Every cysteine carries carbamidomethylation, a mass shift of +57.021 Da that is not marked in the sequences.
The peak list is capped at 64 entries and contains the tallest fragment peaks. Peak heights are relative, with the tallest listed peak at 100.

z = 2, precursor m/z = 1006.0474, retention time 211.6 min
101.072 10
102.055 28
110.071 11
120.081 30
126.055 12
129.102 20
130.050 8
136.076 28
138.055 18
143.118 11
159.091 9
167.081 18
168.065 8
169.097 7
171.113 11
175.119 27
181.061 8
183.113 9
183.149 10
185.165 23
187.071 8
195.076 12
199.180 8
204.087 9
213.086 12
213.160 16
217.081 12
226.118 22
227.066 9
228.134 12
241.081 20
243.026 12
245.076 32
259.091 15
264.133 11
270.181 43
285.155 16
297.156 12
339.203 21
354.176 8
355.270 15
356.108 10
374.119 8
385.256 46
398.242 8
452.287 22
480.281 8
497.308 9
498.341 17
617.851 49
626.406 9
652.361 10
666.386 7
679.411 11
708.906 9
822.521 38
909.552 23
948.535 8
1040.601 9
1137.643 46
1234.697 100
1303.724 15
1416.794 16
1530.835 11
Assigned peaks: imm. Q = 101.072, int GL-CO = 143.118, int GL = 171.113, y1 = 175.119, a2 = 185.165, b2 = 213.160, int LN = 228.134, b3 = 270.181, int GLN = 285.155, int QLP = 339.203, y3 = 385.256, int GLNL = 398.242, int QLPL = 452.287, b5-NH3 = 480.281, b5 = 497.308, y4 = 498.341, y11++ = 617.851, y12-H3PO4++ = 652.361, b7-H3PO4 = 679.411, y13-H3PO4++ = 708.906, y7 = 822.521, y8 = 909.552, y9 = 1040.601, y10 = 1137.643, y11 = 1234.697, y12-H3PO4 = 1303.724, y13-H3PO4 = 1416.794, y14-H3PO4 = 1530.835
Possible peptides: {"LVGLNLS(ph)PPMSPVQLPLR": "99%"}
PTMs: phosphorylation on S7
Precursor error: +3.2 ppm
Bond coverage: 11 of 17
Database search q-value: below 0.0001
Protein match: Spindle and centriole-associated protein 1 (SPICE1, Q8N0Z3)
Organism: Homo sapiens
Observed mass: 2010.080 Da
Residues whose order the peaks leave open: L1-V2, L4-N5, L6-S7, P12-Q14, P16-L17

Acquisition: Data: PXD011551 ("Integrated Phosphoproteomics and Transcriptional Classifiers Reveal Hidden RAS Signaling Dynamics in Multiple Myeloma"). Biological source: Homo sapiens. Cells lysed in guanidine HCl, trypsin digested, desalted on C18, phosphopeptides enriched by Fe3+-IMAC; nanoLC 3.5 h gradient on C18, Q Exactive Plus, data-dependent HCD, label-free. Sample details: health: multiple myeloma; strain: AMO-1; extract: phosphopeptide enrichment (Fe3+-IMAC). Enzyme: trypsin. MS/MS on Q Exactive Plus, fragmentation by HCD.